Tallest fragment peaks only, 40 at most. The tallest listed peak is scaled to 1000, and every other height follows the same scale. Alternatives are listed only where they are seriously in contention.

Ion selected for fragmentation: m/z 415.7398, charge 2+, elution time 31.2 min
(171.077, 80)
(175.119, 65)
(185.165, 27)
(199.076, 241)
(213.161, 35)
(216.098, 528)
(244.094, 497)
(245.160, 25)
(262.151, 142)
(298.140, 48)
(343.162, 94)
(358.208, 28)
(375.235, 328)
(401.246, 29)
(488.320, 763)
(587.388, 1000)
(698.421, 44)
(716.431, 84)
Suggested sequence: DQVSILR
Probability: 0.35
Alternatives: NEVTVLR (prob. 0.25)
More than one sequence is compatible with the scan.
Neutral mass: 829.465 Da
Peak assignments, taking the likeliest candidate: 175.119 y1; 216.098 a2; 244.094 b2; 343.162 b3; 488.320 y4; 587.388 y5; 698.421 y6-NH3

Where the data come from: Species: Rattus rattus. The digesting enzyme was trypsin. Acquisition was done on LTQ Orbitrap Elite.